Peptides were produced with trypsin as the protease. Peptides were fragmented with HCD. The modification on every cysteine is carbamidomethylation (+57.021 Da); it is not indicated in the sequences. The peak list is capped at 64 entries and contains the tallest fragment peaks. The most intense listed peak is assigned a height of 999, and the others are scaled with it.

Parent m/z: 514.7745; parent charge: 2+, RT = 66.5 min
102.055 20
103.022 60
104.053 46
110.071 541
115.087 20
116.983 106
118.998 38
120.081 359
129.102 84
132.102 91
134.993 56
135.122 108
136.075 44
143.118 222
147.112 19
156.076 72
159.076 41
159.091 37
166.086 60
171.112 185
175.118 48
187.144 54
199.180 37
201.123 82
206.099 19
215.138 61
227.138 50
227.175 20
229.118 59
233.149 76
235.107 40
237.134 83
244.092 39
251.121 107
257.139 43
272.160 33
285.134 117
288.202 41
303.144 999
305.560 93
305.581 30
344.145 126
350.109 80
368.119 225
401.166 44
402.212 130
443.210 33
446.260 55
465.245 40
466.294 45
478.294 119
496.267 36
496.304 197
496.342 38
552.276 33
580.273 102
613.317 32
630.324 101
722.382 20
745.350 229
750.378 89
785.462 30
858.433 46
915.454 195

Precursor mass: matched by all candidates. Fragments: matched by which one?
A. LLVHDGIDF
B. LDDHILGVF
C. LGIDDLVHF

C, which is LGIDDLVHF. Number of matched b and y ions: 3 for A, 4 for B and 8 for C.

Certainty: almost certain
Fragment ions:
166.086: y_1
303.144: y_2
402.212: y_3
630.324: y_5
745.350: y_6
858.433: y_7
915.454: y_8
171.112: b_2
285.134: y_2-H2O
143.118: a_2
201.123: int(ID-CO)
229.118: int(ID)
237.134: int(VH)
344.145: int(IDD)
401.166: int(GIDD)
443.210: int(DDLV)
465.245: int(DLVH)
110.071: H immonium
120.081: F immonium